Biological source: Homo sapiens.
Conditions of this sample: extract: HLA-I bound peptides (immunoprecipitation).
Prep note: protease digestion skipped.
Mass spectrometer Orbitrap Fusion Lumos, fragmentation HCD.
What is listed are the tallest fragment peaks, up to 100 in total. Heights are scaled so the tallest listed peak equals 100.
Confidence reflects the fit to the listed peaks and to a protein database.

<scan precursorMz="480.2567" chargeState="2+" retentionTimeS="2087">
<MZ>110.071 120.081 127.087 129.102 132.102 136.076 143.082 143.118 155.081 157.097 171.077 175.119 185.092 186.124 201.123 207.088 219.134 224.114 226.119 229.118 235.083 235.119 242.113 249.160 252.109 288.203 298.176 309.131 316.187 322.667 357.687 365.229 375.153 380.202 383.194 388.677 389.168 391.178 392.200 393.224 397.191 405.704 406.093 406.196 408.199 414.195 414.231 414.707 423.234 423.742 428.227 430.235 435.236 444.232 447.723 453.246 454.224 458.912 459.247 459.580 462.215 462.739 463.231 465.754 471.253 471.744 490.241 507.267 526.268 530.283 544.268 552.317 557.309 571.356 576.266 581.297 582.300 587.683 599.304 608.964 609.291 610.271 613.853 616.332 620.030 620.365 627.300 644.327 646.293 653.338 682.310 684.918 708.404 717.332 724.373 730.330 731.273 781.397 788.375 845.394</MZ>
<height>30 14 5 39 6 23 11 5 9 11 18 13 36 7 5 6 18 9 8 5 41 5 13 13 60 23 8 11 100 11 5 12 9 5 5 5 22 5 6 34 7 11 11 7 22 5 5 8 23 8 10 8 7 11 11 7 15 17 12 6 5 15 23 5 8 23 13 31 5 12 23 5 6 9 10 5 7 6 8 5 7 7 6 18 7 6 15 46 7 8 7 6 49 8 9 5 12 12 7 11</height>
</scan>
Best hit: NHGVVHPSL (99%)
Formula: C42H66N14O12 | Calculated mass: 958.4985 Da | Matched intensity: 54% | Backbone bonds with an ion: 8 of 8 | Protein match: Complex I assembly factor ACAD9, mitochondrial (ACAD9, Q9H845) | Protein positions: 486-494 | Taxon: Homo sapiens | Measured neutral mass: 958.499 Da
Explained peaks: imm H at 110.071, int GV-CO at 129.102, y1 at 132.102, int GV at 157.097, int PS at 185.092, y2-H2O at 201.123, y2 at 219.134, a2 at 224.114, b2-NH3 at 235.083, int HP at 235.119, b2 at 252.109, y3-H2O at 298.176, b3 at 309.131, y3 at 316.187, b6^2 at 322.667, a4 at 380.202, int HGVV at 393.224, b8-H2O^2 at 405.704, b8-NH3^2 at 406.196, b4 at 408.199, y8-H2O^2 at 414.231, b8^2 at 414.707, y8^2 at 423.234, y4-H2O at 435.236, y4 at 453.246, precursor-H2O^2 at 471.253, precursor-NH3^2 at 471.744, b5-NH3 at 490.241, b5 at 507.267, y5 at 552.317, a6 at 616.332, b6-NH3 at 627.300, b6 at 644.327, y7 at 708.404